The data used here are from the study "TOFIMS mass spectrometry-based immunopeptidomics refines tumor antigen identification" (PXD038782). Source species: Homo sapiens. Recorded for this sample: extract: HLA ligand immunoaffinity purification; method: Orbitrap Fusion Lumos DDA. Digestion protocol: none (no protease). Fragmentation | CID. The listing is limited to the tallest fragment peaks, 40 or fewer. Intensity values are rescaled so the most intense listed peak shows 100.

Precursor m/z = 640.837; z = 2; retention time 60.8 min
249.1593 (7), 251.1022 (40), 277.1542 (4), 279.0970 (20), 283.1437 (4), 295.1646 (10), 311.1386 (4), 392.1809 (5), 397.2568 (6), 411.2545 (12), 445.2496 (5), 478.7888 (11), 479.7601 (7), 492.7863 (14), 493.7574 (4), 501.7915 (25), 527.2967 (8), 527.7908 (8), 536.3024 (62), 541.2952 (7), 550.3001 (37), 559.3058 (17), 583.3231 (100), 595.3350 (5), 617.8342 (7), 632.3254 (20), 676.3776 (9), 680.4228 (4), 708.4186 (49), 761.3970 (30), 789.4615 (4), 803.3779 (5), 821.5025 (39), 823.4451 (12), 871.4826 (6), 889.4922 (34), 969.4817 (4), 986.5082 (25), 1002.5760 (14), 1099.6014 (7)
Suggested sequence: DYLKRFYLY (confidence 99%)
Elemental formula: C64H89N13O15; Calculated mass: 1279.6601 Da; Explained intensity: 62%; Backbone bonds with an ion: 8 of 8; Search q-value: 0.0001; Protein match: Matrilysin (MMP7, P09237); Position in protein: 37-45; Species: Homo sapiens; Order taken from the database: none
Ion assignments: 251.10 is a2, 277.15 is y2-H2O, 279.10 is b2, 283.14 is int. FY-CO, 295.16 is y2, 311.14 is int. FY, 392.18 is b3, 445.25 is y6^2, 493.76 is b7^2, 501.79 is y7^2, 541.30 is b8-H2O^2, 550.30 is b8^2, 583.32 is y8^2, 595.34 is int. KRFY, 632.33 is p-NH3^2, 676.38 is b5, 761.40 is y5, 823.45 is b6, 889.49 is y6, 969.48 is b7-NH3, 986.51 is b7, 1002.58 is y7, 1099.60 is b8